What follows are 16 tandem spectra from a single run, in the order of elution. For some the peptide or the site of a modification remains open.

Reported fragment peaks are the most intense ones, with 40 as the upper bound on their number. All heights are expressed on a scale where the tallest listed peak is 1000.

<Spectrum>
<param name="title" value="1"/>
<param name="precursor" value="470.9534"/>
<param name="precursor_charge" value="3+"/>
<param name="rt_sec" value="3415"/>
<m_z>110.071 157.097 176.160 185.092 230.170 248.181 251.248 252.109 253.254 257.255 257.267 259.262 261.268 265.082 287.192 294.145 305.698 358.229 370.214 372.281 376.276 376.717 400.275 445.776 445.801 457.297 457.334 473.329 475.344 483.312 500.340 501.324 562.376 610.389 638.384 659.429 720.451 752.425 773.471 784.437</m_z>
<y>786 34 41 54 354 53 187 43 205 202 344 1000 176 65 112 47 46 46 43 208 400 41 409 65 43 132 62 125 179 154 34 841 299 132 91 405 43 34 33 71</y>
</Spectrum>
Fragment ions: b3+ = 501.32; imm(H) = 110.07; b2+ = 400.28; y4+ = 659.43; y1+ = 376.28; whole tag = 230.17; y3+ = 562.38; a2+ = 372.28; y2+ = 475.34; b3-H2O+ = 483.31; a4+ = 610.39; a3+ = 473.33; b1+ = 287.19; b4+ = 638.38; y2-H2O+ = 457.33; internal PS = 185.09; internal HN = 252.11; b5++ = 376.72; b5+ = 752.43; internal PS-CO = 157.10; y5+ = 773.47
Peptide call: [TMT6plex]-GITHNPSVK[TMT6plex] (very high, 99%)

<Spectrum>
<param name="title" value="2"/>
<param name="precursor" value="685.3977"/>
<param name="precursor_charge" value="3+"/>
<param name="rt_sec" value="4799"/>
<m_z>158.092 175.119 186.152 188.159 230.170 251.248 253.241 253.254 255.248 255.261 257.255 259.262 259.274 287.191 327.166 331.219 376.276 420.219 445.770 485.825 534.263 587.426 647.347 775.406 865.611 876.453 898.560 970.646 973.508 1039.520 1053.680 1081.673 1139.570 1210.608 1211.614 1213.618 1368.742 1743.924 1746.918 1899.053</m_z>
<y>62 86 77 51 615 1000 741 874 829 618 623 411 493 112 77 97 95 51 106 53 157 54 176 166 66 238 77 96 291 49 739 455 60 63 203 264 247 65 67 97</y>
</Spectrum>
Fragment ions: a6+ = 1053.68; whole tag = 230.17; b6+ = 1081.67; y9+ = 973.51; y8+ = 876.45; y6+ = 647.35; y7+ = 775.41; y5+ = 534.26; b5+ = 970.65; y1+ = 175.12; y1-NH3+ = 158.09; b1+ = 587.43; b5++ = 485.83; y4+ = 420.22
Peptide call: [TMT6plex]-K[TMT6plex]IVNGQ[Ammonia-loss]PTQINTSGR (moderate, 75%)

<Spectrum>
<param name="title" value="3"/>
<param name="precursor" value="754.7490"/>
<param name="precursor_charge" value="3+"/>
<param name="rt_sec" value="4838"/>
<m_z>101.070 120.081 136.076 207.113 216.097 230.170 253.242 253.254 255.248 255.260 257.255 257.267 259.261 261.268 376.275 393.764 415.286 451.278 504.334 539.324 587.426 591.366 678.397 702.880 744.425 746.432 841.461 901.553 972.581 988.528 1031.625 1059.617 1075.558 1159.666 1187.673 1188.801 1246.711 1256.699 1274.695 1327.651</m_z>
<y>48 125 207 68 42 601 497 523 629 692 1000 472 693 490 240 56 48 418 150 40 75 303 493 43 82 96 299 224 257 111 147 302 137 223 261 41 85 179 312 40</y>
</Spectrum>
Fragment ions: whole tag = 230.17; y4+ = 678.40; b4++ = 451.28; b8+ = 1274.70; y3+ = 591.37; b6+ = 1059.62; y5+ = 841.46; b7+ = 1187.67; b5+ = 972.58; y1+ = 376.28; b4+ = 901.55; imm(Y) = 136.08; b8-H2O+ = 1256.70; y2+ = 504.33; a6+ = 1031.63; y7+ = 1075.56; imm(F) = 120.08; y6+ = 988.53; a8+ = 1246.71; b1+ = 587.43; b3++ = 393.76; imm(Q) = 101.07; b9-NH3++ = 702.88
Peptide call: [TMT6plex]-K[TMT6plex]AQDASQSFYSSQK[TMT6plex] (very high, 99%)

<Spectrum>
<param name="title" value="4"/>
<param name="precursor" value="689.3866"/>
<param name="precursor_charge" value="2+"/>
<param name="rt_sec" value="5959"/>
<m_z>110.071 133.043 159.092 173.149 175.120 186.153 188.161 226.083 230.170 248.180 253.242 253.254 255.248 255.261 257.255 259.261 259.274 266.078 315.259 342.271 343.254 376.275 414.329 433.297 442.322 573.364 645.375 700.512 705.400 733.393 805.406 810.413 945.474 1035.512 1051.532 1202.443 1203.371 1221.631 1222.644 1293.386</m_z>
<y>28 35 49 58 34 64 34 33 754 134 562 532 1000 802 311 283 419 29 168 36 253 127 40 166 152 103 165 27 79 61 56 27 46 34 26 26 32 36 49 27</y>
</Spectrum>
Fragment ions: whole tag = 230.17; b1+ = 343.25; a1+ = 315.26; y2+ = 433.30; y4+ = 645.38; b2+ = 442.32; y1+ = 376.28; b3+ = 573.36; a4+ = 705.40; b4+ = 733.39; y5+ = 805.41; b6+ = 945.47; a2+ = 414.33; imm(C(cam)) = 133.04; y7+ = 1035.51
Peptide call: [TMT6plex]-IVMC[Carbamidomethyl]PDGK[TMT6plex] (very high, 99%)

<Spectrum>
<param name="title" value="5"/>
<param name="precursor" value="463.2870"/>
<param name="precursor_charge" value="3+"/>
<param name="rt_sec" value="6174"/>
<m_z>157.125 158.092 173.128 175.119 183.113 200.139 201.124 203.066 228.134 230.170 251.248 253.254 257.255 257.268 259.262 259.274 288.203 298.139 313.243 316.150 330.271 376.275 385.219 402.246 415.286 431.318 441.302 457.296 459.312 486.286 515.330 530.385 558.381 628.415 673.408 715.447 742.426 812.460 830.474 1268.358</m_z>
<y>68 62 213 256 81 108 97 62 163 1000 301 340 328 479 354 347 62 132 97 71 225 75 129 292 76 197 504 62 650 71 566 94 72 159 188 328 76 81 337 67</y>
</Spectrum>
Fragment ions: whole tag = 230.17; b2+ = 459.31; y4+ = 515.33; b2-H2O+ = 441.30; y7+ = 830.47; y6+ = 715.45; y3+ = 402.25; y1+ = 175.12; a1+ = 330.27; internal TV-CO = 173.13; a2+ = 431.32; b4+ = 673.41; internal LN = 228.13; y5+ = 628.42; internal TVD-H2O = 298.14; y3-NH3+ = 385.22; internal LN-CO = 200.14; internal TV = 201.12; a3+ = 530.39; y7-H2O+ = 812.46; internal TV-H2O = 183.11; b5-H2O+ = 742.43; b3+ = 558.38; internal TVD = 316.15; y1-NH3+ = 158.09; y2+ = 288.20; internal DS = 203.07
Peptide call: K[TMT6plex]TVDSLLNLR (very high, 98%)

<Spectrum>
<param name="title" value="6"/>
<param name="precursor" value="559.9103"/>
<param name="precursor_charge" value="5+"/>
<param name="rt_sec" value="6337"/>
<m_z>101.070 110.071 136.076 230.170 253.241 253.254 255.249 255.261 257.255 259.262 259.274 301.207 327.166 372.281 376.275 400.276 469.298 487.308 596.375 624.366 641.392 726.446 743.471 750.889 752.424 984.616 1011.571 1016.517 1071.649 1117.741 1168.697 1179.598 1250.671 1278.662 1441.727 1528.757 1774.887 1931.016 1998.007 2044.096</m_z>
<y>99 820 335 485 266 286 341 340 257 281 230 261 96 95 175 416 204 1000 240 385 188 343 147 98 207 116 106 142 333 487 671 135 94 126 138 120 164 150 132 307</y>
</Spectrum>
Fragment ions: b3+ = 487.31; imm(H) = 110.07; y9+ = 1168.70; whole tag = 230.17; b2+ = 400.28; b4+ = 624.37; y4-NH3+ = 726.45; imm(Y) = 136.08; y8+ = 1071.65; y16+ = 2044.10; b1+ = 301.21; a4+ = 596.38; b5+ = 752.42; b3-H2O+ = 469.30; y1+ = 376.28; y15+ = 1931.02; y4+ = 743.47; b10+ = 1441.73; b8+ = 1179.60; b9+ = 1278.66; b11+ = 1528.76; y7+ = 984.62; imm(Q) = 101.07; internal PSAA = 327.17; a2+ = 372.28; a9+ = 1250.67
Peptide call: [TMT6plex]-AVSHQLEYVYSVPSAAVPNRK[TMT6plex] plus a sodium ion in place of a proton (+21.982 Da), site not determined (high, 90%)

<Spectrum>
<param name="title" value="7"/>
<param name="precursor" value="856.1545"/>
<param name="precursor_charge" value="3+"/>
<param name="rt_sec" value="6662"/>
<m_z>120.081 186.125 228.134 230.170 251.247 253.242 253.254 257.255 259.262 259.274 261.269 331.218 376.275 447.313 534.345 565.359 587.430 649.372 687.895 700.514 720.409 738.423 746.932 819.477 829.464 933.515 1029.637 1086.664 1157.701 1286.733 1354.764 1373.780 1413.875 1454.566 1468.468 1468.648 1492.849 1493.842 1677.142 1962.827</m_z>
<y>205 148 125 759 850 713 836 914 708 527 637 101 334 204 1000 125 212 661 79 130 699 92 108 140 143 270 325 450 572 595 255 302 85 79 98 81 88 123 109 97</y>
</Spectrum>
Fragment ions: y3+ = 534.35; whole tag = 230.17; y5+ = 720.41; y4+ = 649.37; b8+ = 1286.73; b7+ = 1157.70; b6+ = 1086.66; y1+ = 376.28; b5+ = 1029.64; b9+ = 1373.78; y7+ = 933.52; b1+ = 587.43; imm(F) = 120.08; y2+ = 447.31; y6+ = 819.48; b2+ = 700.51; internal IN = 228.13
Peptide call: [TMT6plex]-K[TMT6plex]ISQNGAESFINVAN[Deamidated]SAK[TMT6plex] (very high, 99%)

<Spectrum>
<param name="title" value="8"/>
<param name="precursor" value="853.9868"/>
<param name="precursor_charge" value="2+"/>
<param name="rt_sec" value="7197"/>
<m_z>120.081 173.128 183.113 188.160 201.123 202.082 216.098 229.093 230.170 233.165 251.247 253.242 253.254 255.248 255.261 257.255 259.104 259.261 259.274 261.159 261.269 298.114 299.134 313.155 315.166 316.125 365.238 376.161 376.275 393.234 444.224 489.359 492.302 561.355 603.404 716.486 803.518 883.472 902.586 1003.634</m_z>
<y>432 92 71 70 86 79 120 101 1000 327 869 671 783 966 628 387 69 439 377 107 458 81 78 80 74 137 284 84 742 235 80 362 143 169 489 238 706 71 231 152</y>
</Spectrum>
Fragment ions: whole tag = 230.17; y1+ = 376.28; y5+ = 803.52; y3+ = 603.40; imm(F) = 120.08; y2+ = 489.36; a2+ = 233.17; y4+ = 716.49; y6+ = 902.59; y7+ = 1003.63; internal GGNS = 316.13; b2+ = 261.16; internal GGN = 229.09; internal FGGN = 376.16; internal SLN = 315.17; internal GNS = 259.10
Peptide call: LFGGNSQTVSLNIK[TMT6plex] (very high, 99%)

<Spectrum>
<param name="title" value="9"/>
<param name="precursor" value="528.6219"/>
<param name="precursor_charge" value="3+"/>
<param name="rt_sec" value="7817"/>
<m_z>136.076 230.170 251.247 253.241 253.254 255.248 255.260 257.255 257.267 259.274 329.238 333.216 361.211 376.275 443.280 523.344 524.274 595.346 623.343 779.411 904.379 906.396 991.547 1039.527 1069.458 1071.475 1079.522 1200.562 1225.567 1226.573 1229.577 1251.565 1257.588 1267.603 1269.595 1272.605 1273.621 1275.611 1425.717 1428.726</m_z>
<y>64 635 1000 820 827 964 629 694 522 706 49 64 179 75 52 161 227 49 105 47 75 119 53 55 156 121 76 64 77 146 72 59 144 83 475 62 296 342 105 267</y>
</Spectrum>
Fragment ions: whole tag = 230.17; b2+ = 524.27; b1+ = 361.21; y2+ = 523.34; b3+ = 623.34; y1+ = 376.28; a1+ = 333.22; imm(Y) = 136.08; a3+ = 595.35
Peptide call: [TMT6plex]-MYVVTTDFK[TMT6plex] plus a sodium ion in place of a proton (+21.982 Da), site not determined (low, 40%)

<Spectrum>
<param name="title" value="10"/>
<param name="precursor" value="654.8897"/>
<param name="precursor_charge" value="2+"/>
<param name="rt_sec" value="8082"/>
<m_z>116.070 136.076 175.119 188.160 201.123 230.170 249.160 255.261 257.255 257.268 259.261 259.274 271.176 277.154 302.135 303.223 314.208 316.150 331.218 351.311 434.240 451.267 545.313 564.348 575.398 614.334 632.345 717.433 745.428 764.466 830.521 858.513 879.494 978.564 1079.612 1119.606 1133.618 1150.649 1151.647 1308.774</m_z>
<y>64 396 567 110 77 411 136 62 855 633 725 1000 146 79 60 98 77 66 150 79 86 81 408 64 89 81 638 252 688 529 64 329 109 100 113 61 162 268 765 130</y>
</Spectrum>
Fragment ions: b5+ = 745.43; b4+ = 632.35; y1+ = 175.12; y6+ = 764.47; whole tag = 230.17; b3+ = 545.31; imm(Y) = 136.08; b6+ = 858.51; a5+ = 717.43; b1+ = 331.22; y2-NH3+ = 271.18; internal LY-CO = 249.16; precursor+ = 1308.77; y7+ = 879.49; y8+ = 978.56; a1+ = 303.22; y3-NH3+ = 434.24; b4-H2O+ = 614.33; y3+ = 451.27; internal LY = 277.15; internal SL = 201.12; internal SLL = 314.21; internal DSL = 316.15; a6+ = 830.52; y4+ = 564.35; internal VDS = 302.14
Peptide call: [TMT6plex]-TVDSLLYLR (moderate, 75%)

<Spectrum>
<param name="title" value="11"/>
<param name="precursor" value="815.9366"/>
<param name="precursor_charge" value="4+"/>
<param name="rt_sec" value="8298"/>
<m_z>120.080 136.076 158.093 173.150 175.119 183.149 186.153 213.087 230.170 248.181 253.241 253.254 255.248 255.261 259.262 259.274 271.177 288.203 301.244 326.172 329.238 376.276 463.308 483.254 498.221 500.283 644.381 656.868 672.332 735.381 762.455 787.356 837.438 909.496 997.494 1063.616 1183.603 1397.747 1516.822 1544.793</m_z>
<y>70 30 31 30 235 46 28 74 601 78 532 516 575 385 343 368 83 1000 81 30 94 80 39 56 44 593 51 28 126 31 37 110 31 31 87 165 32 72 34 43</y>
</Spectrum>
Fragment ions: y2+ = 288.20; whole tag = 230.17; y4+ = 500.28; y1+ = 175.12; b5+ = 1063.62; y6+ = 672.33; y7+ = 787.36; b1+ = 329.24; y9+ = 997.49; y2-NH3+ = 271.18; a1+ = 301.24; internal DP = 213.09; b9+ = 1397.75; imm(F) = 120.08; y4-NH3+ = 483.25; internal PIN[Deamidated]GD = 498.22; y1-NH3+ = 158.09; imm(Y) = 136.08; internal PIN[Deamidated] = 326.17
Peptide call: [TMT6plex]-VFK[TMT6plex]DDGGYGFQFSK[TMT6plex]PIN[Deamidated]GDPDIR (high, 90%)

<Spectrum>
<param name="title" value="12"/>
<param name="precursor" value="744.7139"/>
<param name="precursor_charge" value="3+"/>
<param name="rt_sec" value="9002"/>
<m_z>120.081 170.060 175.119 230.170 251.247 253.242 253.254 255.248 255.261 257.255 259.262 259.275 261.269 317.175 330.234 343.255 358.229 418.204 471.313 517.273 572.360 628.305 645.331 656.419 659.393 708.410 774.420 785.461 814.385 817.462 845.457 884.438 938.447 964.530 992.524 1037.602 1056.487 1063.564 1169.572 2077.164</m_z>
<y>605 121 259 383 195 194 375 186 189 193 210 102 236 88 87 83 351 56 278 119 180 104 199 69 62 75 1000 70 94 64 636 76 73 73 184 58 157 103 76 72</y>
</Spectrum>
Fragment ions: b5+ = 774.42; b6+ = 845.46; imm(F) = 120.08; whole tag = 230.17; b1+ = 358.23; b2+ = 471.31; y1+ = 175.12; y5+ = 645.33; b7+ = 992.52; b3+ = 572.36; y9+ = 1056.49; y4+ = 517.27; y5-NH3+ = 628.31; b8+ = 1063.56; y6-NH3+ = 814.39; a1+ = 330.23; y7-H2O+ = 884.44; y10+ = 1169.57; a7+ = 964.53; a6+ = 817.46; b4+ = 659.39; y3+ = 418.20
Peptide call: [TMT6plex]-QITSDAFALGN[Ammonia-loss]AWQVQDR (moderate, 70%)

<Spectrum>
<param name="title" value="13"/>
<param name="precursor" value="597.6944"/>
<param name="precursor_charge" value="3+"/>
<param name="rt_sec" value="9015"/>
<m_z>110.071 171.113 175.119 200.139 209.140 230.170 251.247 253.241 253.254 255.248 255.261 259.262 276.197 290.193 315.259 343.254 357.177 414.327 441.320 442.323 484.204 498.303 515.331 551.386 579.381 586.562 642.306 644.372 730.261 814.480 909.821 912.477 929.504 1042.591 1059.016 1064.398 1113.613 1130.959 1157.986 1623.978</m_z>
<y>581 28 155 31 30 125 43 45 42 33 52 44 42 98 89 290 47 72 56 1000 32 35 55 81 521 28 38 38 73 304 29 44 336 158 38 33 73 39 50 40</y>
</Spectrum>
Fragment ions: b2+ = 442.32; imm(H) = 110.07; b3+ = 579.38; y8+ = 929.50; y7+ = 814.48; b1+ = 343.25; y9+ = 1042.59; y1+ = 175.12; whole tag = 230.17; b3++ = 290.19; a1+ = 315.26; a3+ = 551.39; a2+ = 414.33; y4+ = 515.33; internal LEN = 357.18; y8-NH3+ = 912.48; y5+ = 644.37; y4-NH3+ = 498.30; internal VA = 171.11
Peptide call: [TMT6plex]-IVHVALN[Deamidated]GLENILR (very high, 99%)

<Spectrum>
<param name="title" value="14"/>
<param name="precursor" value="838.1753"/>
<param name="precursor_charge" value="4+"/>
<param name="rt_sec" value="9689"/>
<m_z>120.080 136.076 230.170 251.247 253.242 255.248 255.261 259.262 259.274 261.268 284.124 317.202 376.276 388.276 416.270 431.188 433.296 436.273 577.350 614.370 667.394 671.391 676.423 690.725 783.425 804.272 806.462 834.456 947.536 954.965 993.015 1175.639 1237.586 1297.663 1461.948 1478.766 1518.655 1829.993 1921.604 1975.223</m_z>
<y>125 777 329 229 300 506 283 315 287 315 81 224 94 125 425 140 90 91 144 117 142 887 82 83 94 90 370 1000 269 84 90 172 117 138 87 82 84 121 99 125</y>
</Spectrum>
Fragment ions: b6+ = 834.46; b5+ = 671.39; imm(Y) = 136.08; b2+ = 416.27; a6+ = 806.46; whole tag = 230.17; b7+ = 947.54; b1+ = 317.20; b9+ = 1175.64; y4+ = 667.39; a2+ = 388.28; imm(F) = 120.08; b4+ = 614.37; y1+ = 376.28; y2+ = 433.30
Peptide call: [TMT6plex]-SVPTGYILDVSQFC[Carbamidomethyl]GEISNRDDFSGK[TMT6plex] (high, 90%)

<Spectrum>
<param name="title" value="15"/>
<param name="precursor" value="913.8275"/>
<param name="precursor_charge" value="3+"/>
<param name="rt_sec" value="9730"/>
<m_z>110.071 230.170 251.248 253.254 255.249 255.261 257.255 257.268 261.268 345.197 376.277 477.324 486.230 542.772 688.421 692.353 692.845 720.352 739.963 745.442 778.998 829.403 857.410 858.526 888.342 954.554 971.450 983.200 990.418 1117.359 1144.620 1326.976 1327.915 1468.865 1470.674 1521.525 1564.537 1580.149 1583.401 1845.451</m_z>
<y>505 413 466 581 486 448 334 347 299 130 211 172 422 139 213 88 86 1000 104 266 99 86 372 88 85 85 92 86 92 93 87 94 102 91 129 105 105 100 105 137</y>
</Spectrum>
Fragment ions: b4+ = 720.35; imm(H) = 110.07; b6++ = 486.23; whole tag = 230.17; b5+ = 857.41; y5+ = 745.44; y4+ = 688.42; y1+ = 376.28; y2+ = 477.32; b7++ = 542.77; b1+ = 345.20; b6+ = 971.45; y6+ = 858.53; b9++ = 692.35; y9+ = 1144.62; y7-H2O+ = 954.55
Peptide call: [TMT6plex]-N[Deamidated]NFNHNIWIVIGDNLGPNTK[TMT6plex] (high, 90%) / [TMT6plex]-NNFN[Deamidated]HNIWIVIGDNLGPNTK[TMT6plex] (very low, 5%)
These differ only in where the modification sits.

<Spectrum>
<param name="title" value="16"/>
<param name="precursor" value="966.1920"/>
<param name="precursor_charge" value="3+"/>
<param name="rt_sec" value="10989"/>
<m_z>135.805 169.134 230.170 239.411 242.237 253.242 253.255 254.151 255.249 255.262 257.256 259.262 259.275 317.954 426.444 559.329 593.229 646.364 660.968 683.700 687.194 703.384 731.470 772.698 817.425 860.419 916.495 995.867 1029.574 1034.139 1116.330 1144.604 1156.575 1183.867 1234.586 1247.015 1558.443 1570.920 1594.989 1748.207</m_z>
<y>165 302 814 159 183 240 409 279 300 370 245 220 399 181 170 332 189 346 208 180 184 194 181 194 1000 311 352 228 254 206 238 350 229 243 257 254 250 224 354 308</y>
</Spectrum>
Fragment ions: b6+ = 817.43; whole tag = 230.17; b7+ = 916.50; b9+ = 1144.60; b4+ = 646.36; b3+ = 559.33; internal PVG = 254.15; b8+ = 1029.57; b5+ = 703.38
Peptide call: [TMT6plex]-SELSGNVIDLC[Carbamidomethyl]PVGALTSK[TMT6plex]PYAF (high, 90%)

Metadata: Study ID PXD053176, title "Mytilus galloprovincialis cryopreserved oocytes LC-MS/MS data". Sample organism: Mytilus galloprovincialis. Conditions of this sample: material: oocytes; multiplexed conditions: seawater control, DMSO 1.5 M, ethylene glycol 1.5 M, each cryoprotectant with flash freezing or monitored slow freezing; fraction: 6. Protease used: trypsin. Instrument: LTQ Orbitrap Elite.